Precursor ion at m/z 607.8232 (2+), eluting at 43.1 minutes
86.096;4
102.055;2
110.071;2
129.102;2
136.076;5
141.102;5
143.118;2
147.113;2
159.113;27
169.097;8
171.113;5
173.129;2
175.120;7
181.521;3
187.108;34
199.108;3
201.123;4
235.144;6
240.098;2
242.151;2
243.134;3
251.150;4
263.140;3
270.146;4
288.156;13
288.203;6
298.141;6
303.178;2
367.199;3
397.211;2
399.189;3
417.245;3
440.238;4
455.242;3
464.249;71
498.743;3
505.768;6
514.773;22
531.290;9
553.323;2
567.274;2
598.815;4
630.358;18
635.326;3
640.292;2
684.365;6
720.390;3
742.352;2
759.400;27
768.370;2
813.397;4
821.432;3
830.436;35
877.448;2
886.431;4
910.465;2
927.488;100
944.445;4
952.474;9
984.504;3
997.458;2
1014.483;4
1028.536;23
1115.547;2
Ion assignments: 175.120 y1, 288.203 y2, 417.245 y3, 531.290 y4, 630.358 y5, 759.400 y6, 830.436 y7, 927.488 y8, 464.249 y8^2, 1028.536 y9, 514.773 y9^2, 187.108 b2, 288.156 b3, 910.465 y8-NH3, 455.242 y8-H2O^2, 505.768 y9-H2O^2, 169.097 b2-H2O, 270.146 b3-H2O, 367.199 b4-H2O, 567.274 b6-H2O, 159.113 a2, 598.815 precursor-H2O^2, 171.113 int(TP-CO), 173.129 int(VT-CO), 199.108 int(TP), 201.123 int(VT), 243.134 int(EL), 298.141 int(PAE), 397.211 int(PAEV), 399.189 int(TPAE), 640.292 int(PAEVNE), 86.096 immonium L/I, 102.055 immonium E
Peptide candidates:
1. SVTPAEVNELR: 99%
PTMs: none | Theoretical neutral mass: 1213.6303 Da | Matched intensity: 82% | Cleavages seen: 9 of 10 | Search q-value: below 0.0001 | Protein: LsmAD domain-containing protein (TGME49_231440, S8F652) | Location: 23-33 | Species: Toxoplasma gondii | Precursor neutral mass: 1213.632 Da | Order not shown by the fragments: S1-V2
Probably co-isolated: LHQQQLEMEMLHQR, 3+, precursor 607.63. Ions: 251.150 b2, 303.178 y2, 440.238 y3, 553.323 y4, 635.326 b5, 684.365 y5, 877.448 b7, 944.445 y7

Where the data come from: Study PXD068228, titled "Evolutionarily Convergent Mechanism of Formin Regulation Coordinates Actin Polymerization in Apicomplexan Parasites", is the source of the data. The sample was prepared from Toxoplasma gondii ME49. The sample: strain: ME49; extract: in-gel tryptic digest. Proteins were subjected to digestion with trypsin. Note that the instrument was Orbitrap Eclipse.